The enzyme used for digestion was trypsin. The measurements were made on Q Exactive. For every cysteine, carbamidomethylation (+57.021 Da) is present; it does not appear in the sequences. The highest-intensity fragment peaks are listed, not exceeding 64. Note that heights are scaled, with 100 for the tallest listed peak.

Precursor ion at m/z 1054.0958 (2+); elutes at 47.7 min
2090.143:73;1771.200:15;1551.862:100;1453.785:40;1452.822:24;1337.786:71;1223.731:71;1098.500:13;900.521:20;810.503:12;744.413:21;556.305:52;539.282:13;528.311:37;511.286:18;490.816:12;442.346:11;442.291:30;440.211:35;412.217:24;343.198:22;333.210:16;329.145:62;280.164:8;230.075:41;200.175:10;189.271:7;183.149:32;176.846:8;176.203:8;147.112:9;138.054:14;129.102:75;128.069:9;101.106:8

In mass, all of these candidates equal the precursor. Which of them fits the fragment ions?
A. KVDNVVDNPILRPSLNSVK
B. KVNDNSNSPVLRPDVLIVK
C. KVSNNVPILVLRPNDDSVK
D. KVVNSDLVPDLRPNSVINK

It's A: KVDNVVDNPILRPSLNSVK. The matched b and y ions number 10 for A, 1 for B, 2 for C and 2 for D.

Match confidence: very high, 99%
Peak assignments: {"101.106": "a1", "129.102": "y1-18", "147.112": "y1", "200.175": "a2", "230.075": "int DN", "329.145": "int VDN", "333.210": "y3", "343.198": "b3", "412.217": "int PSLN", "440.211": "b4-17", "528.311": "a5", "539.282": "b5-17", "556.305": "b5", "744.413": "y7", "900.521": "y8", "1223.731": "y11", "1337.786": "y12", "1452.822": "y13", "1551.862": "y14"}